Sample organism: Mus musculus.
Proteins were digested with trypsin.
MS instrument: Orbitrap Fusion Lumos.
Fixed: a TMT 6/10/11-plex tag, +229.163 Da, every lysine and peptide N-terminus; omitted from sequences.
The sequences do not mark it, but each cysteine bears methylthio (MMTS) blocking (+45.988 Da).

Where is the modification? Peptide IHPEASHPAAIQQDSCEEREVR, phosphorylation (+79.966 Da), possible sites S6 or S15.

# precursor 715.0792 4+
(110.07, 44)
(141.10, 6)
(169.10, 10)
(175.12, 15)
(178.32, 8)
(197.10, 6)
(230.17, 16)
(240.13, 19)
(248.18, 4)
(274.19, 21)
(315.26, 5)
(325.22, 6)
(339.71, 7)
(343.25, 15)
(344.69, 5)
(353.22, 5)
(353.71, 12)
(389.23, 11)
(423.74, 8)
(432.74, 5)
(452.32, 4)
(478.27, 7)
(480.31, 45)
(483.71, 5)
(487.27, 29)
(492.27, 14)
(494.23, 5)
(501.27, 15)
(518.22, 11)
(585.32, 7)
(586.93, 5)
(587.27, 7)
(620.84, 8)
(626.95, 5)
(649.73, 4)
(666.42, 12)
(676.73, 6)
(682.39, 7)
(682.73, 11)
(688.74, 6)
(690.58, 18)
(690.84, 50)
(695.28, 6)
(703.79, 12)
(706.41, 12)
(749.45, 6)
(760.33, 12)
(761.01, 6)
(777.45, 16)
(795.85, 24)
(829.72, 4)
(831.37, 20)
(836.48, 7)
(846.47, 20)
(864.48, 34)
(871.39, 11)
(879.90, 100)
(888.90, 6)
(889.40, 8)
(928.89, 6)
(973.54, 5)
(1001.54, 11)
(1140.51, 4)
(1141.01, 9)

Fits S15, not S6: b(7)++ at 501.27, b(6) at 864.48 and b(7) at 1001.54. The modified site is S15, giving IHPEASHPAAIQQDS[Phospho]CEEREVR.

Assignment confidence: 99%
Fragment ions: {"immonium H": 110.07, "internal-PA-CO": 141.10, "internal-PA": 169.10, "y(1)": 175.12, "tag ion": 230.17, "internal-PAA": 240.13, "y(2)": 274.19, "a(1)": 315.26, "b(1)": 343.25, "y(5)++": 344.69, "internal-PAAI": 353.22, "b(4)++": 353.71, "b(5)++": 389.23, "b(6)-H2O++": 423.74, "b(6)++": 432.74, "a(2)": 452.32, "b(2)": 480.31, "y(7)++": 483.71, "b(7)-H2O++": 492.27, "b(7)++": 501.27, "y(8)-H3PO4++": 518.22, "b(9)++": 585.32, "b(10)++": 620.84, "precursor-H3PO4++++": 690.58, "precursor-H3PO4++++ isotope": 690.84, "y(11)-H3PO4++": 703.79, "b(4)": 706.41, "a(5)": 749.45, "y(12)-H3PO4++": 760.33, "b(5)": 777.45, "y(13)-H3PO4++": 795.85, "y(14)-H3PO4++": 831.37, "a(6)": 836.48, "b(6)-H2O": 846.47, "b(6)": 864.48, "y(15)-H3PO4++": 879.90, "y(15)++": 928.89, "a(7)": 973.54, "b(7)": 1001.54, "y(20)-H3PO4++": 1140.51, "y(20)-H3PO4++ isotope": 1141.01}